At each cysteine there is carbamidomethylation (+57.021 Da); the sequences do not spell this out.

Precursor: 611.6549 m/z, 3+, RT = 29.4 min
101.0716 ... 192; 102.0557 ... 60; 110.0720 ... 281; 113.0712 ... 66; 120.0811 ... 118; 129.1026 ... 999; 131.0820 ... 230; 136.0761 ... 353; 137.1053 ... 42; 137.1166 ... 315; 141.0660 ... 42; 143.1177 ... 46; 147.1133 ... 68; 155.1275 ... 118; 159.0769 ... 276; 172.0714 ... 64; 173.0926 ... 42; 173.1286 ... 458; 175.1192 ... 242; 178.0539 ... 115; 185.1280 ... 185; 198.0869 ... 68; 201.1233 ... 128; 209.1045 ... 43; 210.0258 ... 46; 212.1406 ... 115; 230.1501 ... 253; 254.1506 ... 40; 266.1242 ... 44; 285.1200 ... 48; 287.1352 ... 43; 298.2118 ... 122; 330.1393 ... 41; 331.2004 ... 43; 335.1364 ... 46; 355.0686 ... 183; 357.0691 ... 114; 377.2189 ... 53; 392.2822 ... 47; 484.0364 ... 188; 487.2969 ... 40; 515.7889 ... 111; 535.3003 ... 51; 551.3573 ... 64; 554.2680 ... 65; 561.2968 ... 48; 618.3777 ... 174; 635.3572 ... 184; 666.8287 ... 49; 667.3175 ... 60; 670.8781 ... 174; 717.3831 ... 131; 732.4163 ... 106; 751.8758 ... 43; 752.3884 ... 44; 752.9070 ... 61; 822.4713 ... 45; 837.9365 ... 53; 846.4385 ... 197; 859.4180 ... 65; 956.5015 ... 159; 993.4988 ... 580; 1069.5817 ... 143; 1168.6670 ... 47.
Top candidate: ASGNYATVISHNPETK[Label:13C(6)15N(2)]K[Label:13C(6)15N(2)] [very high]
Modifications: a heavy SILAC label on K16 and a heavy SILAC label on K17
Error: +1.6 ppm
Backbone bonds with an ion: 11 of 16
Source protein: Large ribosomal subunit protein uL2 (RPL8, P62917)
Residues: 129-145
Assignments: immonium E = 102.0557, immonium H = 110.0720, a2 = 131.0820, immonium Y = 136.0761, y1-H2O = 137.1166, b2-H2O = 141.0660, y1 = 155.1275, b2 = 159.0769, b3-H2O = 198.0869, b4 = 330.1393, internal GNY = 335.1364, y3 = 392.2822, y9 2+ = 535.3003, y5 = 618.3777, y11 2+ = 635.3572, y12 2+ = 670.8781, y6 = 732.4163, y15 2+ = 837.9365, b9-H2O = 859.4180, y8 = 956.5015, y9 = 1069.5817, y10 = 1168.6670

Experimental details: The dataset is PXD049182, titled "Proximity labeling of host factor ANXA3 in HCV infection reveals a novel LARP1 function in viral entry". The sample was digested using trypsin. Instrument = Q Exactive; fragmentation = HCD.